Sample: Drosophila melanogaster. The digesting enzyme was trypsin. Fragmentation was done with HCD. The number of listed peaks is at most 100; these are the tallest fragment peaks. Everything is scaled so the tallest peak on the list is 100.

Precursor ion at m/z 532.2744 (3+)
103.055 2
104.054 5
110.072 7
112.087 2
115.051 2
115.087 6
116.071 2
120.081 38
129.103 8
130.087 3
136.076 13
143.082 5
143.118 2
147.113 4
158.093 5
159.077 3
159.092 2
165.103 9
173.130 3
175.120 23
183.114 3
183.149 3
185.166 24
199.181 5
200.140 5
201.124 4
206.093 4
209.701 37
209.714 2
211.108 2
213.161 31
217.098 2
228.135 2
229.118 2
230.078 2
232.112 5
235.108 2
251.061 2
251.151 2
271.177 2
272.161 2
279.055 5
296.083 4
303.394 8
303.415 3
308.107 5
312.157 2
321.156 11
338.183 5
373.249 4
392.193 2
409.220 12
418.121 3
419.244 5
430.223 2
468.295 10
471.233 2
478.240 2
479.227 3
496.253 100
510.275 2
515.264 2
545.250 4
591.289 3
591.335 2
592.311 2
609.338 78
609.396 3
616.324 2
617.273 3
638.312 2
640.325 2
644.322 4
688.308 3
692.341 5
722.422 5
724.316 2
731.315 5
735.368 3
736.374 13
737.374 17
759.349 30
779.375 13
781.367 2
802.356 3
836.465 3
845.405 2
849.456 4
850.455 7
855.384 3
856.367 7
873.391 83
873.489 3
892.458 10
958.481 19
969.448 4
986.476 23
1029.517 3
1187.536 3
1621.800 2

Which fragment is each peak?
m/z 175.12: y1
m/z 338.18: y2
m/z 409.22: y3
m/z 496.25: y4
m/z 609.34: y5
m/z 722.42: y6
m/z 836.47: y7
m/z 143.08: b2
m/z 430.22: b4
m/z 545.25: b5
m/z 644.32: b6
m/z 759.35: b7
m/z 873.39: b8
m/z 986.48: b9
m/z 158.09: y1-NH3
m/z 321.16: y2-NH3
m/z 392.19: y3-NH3
m/z 478.24: y4-H2O
m/z 479.23: y4-NH3
m/z 592.31: y5-NH3
m/z 855.38: b8-H2O
m/z 856.37: b8-NH3
m/z 969.45: b9-NH3
m/z 115.09: a2
m/z 616.32: a6
m/z 958.48: a9
m/z 159.08: internal SA
m/z 173.13: internal IS-CO
m/z 183.11: internal IS-H2O
m/z 200.14: internal NI-CO
m/z 201.12: internal IS
m/z 228.14: internal NI
m/z 230.08: internal DN
m/z 235.11: internal AY
m/z 272.16: internal ISA
m/z 104.05: imm M
m/z 112.09: imm R-NH3
m/z 136.08: imm Y

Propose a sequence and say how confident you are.
AAMRDVDNIISAYR, very high, 99%

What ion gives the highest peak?
The ion y4 accounts for m/z 496.253: the last 4 residues (SAYR), charge 1+.